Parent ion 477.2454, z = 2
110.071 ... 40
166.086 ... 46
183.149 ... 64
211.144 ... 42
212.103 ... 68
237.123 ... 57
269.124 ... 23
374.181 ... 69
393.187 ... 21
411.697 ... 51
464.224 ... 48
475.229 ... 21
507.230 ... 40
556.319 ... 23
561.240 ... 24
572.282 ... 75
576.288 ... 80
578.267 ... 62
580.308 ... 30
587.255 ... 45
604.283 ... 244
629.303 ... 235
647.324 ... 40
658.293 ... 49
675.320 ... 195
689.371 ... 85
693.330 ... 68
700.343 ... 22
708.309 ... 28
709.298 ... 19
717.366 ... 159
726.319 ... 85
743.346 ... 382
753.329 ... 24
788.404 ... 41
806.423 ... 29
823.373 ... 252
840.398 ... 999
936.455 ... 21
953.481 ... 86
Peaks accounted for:
166.086	y1
237.123	y2
374.181	y3
475.229	y4
572.282	y5
629.303	y6
743.346	y7
840.398	y8
211.144	b2
580.308	b6
717.366	b7
788.404	b8
726.319	y7-17
823.373	y8-17
411.697	y8-18(2+)
700.343	b7-17
183.149	a2
689.371	a7
953.481	p
212.103	int(PN)
269.124	int(PNG)
393.187	int(GPTH)
604.283	int(PNGPTH)
110.071	imm(H)
Match: LPNGPTHAF
Estimated confidence: fairly confident, 95%
Calculated mass: 952.4767 Da
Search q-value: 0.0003
Stretches of unproven order: none

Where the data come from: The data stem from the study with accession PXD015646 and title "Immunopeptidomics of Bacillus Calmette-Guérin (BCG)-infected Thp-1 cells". Conditions of this sample: organism: Homo sapiens infected with Mycobacterium bovis BCG; strain: THP-1; material: macrophage-like cells (PMA-differentiated); treatment: infection with BCG-GFP; extract: HLA class I-bound peptides (W6/32 immunoprecipitation); fraction: pooled odd HPLC fractions. Protease: none. Acquired on Orbitrap Fusion Lumos.